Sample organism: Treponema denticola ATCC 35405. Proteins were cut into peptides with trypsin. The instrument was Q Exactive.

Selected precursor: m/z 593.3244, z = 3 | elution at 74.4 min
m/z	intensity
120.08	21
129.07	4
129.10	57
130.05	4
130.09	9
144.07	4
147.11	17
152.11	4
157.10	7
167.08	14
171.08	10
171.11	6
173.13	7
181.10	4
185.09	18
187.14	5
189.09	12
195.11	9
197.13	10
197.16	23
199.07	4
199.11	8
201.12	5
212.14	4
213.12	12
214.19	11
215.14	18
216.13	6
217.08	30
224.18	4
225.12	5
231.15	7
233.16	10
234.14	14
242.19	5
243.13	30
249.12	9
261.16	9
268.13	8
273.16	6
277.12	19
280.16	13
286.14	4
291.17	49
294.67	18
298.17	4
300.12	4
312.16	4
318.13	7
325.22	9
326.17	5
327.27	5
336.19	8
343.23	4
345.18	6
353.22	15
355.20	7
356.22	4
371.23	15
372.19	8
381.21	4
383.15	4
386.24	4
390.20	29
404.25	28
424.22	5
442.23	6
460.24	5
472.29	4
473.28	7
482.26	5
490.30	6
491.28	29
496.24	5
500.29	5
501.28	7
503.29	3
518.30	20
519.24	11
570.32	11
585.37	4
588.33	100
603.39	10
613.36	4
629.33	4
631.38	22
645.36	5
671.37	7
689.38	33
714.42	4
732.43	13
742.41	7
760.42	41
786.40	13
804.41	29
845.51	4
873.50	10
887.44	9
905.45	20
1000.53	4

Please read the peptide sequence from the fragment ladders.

The neutral mass calculated from the precursor m/z 593.3244 and charge 3+ is 1776.951 Da.

y-ion ladder, read starting at the C-terminus, from H2O plus a proton (19.018):
y1 147.11: +128.09 = K
y2 234.14: +87.03 = S
y3 291.17: +57.03 = G
y4 404.25: +113.08 = L/I
y5 491.28: +87.03 = S
y6 588.33: +97.05 = P
y7 689.38: +101.05 = T
y8 804.41: +115.03 = D
y9 905.45: +101.04 = T
Gap between the last y ion and the whole peptide (MH+): 872.51 = a stretch that the mass alone does not identify

The b-ion series, read from the N-terminus, with a start of 1.007 (one proton):
b2 242.19: +241.18 = a gap that could be K + L/I
b3 371.23: +129.04 = E
b4 518.30: +147.07 = F
b5 631.38: +113.08 = L/I
b6 760.42: +129.04 = E
b7 873.50: +113.08 = L/I

That gives (241.18 Da)EFLELTDTPSLGSK; these steps do not settle the rest. L is written for L/I.

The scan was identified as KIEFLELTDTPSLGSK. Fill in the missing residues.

241.18 = KI (calculated 241.179)
Calculated mass 1776.951 Da; observed 1776.951 Da.

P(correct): 0.99
Peak annotations:
| m/z | ion |
|---|---|
| 588.33 | y6 |
| 129.10 | y1-H2O |
| 291.17 | y3 |
| 760.42 | b6 |
| 689.38 | y7 |
| 217.08 | int. TD |
| 243.13 | int. IE |
| 390.20 | int. IEF |
| 804.41 | y8 |
| 491.28 | y5 |
| 404.25 | y4 |
| 631.38 | b5 |
| 120.08 | immonium F |
| 518.30 | b4 |
| 905.45 | y9 |
| 277.12 | int. EF |
| 215.14 | int. LT |
| 294.67 | y6^2+ |
| 185.09 | int. PS |
| 147.11 | y1 |
| 371.23 | b3 |
| 353.22 | b3-H2O |
| 234.14 | y2 |
| 167.08 | int. PS-H2O |
| 732.43 | a6 |
| 280.16 | int. PSL-H2O |
| 786.40 | y8-H2O |
| 189.09 | int. TD-CO |
| 570.32 | y6-H2O |
| 214.19 | a2 |
| 603.39 | a5 |
| 233.16 | int. FL-CO |
| 197.13 | int. LT-H2O |
| 873.50 | b7 |
| 249.12 | int. EF-CO |
| 261.16 | int. FL |
| 887.44 | y9-H2O |
| 130.09 | y1-NH3 |
| 268.13 | int. TPS-H2O |
| 336.19 | y7-H2O^2+ |
| 199.11 | int. TP |
| 372.19 | int. IEF-H2O |
| 157.10 | int. PS-CO |
| 473.28 | y5-H2O |
| 501.28 | b4-NH3 |
| 355.20 | int. PSLG |
| 173.13 | int. SL-CO |
| 671.37 | y7-H2O |
| 742.41 | b6-H2O |
| 318.13 | int. TDT |
| 490.30 | a4 |
| 216.13 | y2-H2O |
| 442.23 | int. PSLGS |
| 171.11 | int. LG |
| 345.18 | int. SLGS |
| 273.16 | y3-H2O |
| 201.12 | int. SL |
| 500.29 | b4-H2O |
| 225.12 | int. IE-H2O |
| 187.14 | int. LT-CO |
| 242.19 | b2 |
| 356.22 | int. LEL |
| 199.07 | int. TD-H2O |
| 286.14 | int. TPS |
| 298.17 | int. PSL |
| 845.51 | a7 |
| 300.12 | int. TDT-H2O |
| 181.10 | int. TP-H2O |
| 1000.53 | y10-H2O |
| 613.36 | b5-H2O |
| 343.23 | a3 |
| 224.18 | b2-H2O |
| 386.24 | y4-H2O |
| 503.29 | int. IEFL |